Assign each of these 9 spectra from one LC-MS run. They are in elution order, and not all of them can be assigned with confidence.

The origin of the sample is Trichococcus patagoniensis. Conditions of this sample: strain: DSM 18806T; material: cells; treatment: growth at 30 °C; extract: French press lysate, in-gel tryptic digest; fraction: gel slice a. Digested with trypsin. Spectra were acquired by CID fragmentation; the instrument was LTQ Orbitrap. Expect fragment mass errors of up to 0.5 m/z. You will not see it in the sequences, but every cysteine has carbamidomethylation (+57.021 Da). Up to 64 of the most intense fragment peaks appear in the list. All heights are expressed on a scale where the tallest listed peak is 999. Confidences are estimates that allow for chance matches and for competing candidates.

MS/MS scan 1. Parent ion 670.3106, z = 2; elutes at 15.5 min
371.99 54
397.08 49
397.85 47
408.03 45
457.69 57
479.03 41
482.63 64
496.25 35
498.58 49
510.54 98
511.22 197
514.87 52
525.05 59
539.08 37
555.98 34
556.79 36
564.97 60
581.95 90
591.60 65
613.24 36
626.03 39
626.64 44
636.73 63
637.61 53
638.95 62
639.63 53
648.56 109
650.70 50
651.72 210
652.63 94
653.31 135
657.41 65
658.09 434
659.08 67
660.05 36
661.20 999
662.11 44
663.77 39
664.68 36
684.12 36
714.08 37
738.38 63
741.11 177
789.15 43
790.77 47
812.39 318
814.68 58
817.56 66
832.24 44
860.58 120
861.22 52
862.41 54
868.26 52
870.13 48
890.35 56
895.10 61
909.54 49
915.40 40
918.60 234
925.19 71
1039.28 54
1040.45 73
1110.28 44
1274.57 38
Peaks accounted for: 397.08 b4-H2O, 511.22 b5-NH3 or y10-H2O^2+, 581.95 b6-NH3, 626.03 y6, 661.20 prec-H2O^2+, 714.08 b7, 741.11 y7, 812.39 y8, 868.26 b9-H2O, 925.19 y9, 1039.28 y10, 1110.28 y11
ID: QTANIADGDYSGK
Reliability: likely, 80%
Next best: none of these (unlikely, 20%)

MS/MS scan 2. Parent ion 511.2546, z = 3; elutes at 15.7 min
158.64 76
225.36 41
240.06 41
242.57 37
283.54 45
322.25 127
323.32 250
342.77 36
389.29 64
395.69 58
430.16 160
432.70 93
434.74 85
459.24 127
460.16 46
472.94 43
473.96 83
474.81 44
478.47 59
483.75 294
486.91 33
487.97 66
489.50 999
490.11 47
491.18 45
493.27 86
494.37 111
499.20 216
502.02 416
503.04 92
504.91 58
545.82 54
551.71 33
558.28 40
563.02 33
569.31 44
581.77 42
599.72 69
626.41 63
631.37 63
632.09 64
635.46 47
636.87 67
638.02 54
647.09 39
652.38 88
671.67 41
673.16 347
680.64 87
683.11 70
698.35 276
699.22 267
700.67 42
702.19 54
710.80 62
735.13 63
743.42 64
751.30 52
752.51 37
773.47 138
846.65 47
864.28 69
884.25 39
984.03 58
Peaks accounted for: -
ID: no peptide assigned

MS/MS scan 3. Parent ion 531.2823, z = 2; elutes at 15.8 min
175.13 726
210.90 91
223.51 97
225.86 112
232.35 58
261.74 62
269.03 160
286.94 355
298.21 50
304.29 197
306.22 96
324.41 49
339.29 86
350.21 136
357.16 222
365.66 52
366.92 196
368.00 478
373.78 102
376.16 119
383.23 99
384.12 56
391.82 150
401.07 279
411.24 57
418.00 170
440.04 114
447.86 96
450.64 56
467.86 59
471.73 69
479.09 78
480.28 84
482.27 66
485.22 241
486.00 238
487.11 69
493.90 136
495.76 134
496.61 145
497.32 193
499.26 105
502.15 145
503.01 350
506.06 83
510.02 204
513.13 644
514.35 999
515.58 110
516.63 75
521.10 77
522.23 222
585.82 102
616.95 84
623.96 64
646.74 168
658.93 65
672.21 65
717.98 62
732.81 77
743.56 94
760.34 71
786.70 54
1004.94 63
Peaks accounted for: -
ID: unidentified

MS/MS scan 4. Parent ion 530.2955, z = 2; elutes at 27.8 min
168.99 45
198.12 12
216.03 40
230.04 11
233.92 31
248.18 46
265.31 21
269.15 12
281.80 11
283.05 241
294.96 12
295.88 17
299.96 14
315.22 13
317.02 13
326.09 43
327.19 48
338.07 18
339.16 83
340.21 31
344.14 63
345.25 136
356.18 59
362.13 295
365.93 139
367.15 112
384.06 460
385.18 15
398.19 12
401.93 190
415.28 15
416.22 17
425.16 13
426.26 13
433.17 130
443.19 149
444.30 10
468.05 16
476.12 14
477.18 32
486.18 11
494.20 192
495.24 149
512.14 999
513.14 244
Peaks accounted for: -
ID: not identified

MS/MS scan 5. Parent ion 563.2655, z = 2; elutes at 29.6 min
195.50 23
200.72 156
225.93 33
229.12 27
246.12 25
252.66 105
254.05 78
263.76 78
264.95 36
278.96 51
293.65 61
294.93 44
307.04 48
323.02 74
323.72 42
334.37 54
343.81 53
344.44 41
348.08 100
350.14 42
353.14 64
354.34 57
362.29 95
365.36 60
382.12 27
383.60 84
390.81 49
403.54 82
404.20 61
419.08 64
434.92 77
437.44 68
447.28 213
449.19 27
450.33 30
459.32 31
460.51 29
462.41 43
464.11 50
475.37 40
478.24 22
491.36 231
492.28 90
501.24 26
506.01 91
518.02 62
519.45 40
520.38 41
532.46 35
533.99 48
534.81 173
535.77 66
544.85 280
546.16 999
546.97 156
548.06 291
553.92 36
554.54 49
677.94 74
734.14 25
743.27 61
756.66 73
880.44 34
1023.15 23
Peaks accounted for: -
ID: unidentified

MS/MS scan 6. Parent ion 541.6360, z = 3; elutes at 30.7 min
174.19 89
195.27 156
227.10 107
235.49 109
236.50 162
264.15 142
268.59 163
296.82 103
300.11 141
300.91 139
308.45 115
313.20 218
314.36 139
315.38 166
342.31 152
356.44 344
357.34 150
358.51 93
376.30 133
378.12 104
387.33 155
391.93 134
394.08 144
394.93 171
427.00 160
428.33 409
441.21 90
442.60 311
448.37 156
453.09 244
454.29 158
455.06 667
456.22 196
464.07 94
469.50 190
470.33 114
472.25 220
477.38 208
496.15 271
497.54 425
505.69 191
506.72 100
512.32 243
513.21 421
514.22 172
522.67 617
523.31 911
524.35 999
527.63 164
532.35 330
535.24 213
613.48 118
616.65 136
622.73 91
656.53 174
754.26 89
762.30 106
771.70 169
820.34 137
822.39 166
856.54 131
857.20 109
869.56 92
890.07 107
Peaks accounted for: -
ID: no peptide assigned

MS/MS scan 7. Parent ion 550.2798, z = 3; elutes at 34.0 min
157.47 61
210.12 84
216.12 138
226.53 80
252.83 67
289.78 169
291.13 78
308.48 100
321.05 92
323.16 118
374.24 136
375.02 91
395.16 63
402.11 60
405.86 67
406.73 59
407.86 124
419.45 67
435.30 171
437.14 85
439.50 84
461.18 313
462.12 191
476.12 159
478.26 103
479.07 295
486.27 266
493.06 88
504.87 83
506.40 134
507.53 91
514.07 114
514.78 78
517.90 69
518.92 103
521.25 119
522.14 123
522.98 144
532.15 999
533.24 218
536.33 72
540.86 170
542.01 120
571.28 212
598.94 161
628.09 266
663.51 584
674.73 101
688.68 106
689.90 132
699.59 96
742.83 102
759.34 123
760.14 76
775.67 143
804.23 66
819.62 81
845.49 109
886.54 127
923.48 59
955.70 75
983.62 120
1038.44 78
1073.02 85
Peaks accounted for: -
ID: no reliable match

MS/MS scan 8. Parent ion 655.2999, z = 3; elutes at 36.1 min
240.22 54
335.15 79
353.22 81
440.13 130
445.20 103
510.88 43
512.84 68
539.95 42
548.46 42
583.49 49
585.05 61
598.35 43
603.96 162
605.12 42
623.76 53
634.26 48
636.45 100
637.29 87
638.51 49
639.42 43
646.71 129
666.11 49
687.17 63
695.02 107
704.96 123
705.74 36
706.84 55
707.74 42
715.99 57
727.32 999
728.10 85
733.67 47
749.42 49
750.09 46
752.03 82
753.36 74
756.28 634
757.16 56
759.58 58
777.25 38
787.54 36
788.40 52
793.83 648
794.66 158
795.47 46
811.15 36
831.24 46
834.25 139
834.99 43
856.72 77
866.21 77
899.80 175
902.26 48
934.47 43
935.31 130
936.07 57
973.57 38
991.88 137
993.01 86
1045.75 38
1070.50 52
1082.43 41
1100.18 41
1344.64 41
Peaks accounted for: -
ID: unassigned

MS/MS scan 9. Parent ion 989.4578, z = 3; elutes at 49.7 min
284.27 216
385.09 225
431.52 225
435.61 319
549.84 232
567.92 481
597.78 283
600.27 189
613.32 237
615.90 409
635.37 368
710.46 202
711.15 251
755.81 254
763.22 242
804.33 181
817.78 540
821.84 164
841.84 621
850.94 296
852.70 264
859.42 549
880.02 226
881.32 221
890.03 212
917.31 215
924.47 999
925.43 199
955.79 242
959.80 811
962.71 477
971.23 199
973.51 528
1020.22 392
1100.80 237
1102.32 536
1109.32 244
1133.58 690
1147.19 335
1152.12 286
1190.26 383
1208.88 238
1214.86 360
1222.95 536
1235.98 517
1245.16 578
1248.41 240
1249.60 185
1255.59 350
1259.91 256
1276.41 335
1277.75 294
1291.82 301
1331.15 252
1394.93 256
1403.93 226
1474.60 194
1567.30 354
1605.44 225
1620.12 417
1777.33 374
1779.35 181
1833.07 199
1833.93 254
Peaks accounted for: 284.27 b3-NH3, 635.37 y5, 763.22 b7, 804.33 y7-NH3, 850.94 y15^2+ or b15-H2O^2+, 859.42 b8-NH3 or b15^2+, 917.31 b16^2+, 924.47 y16^2+, 1102.32 b20^2+, 1133.58 y10, 1152.12 y20^2+, 1248.41 y11, 1259.91 y22^2+, 1474.60 y13 or b13-H2O, 1833.93 b16
ID: GNEM[+15.9949]TDVLNEFPELIDPNTGESLMER
Reliability: probable, 90%
Precursor mass error: +6.6 ppm; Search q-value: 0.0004; Order not shown by the fragments: G1-M4, T5-D6, L8-E10, F11-I15, P17-G20, S22-R26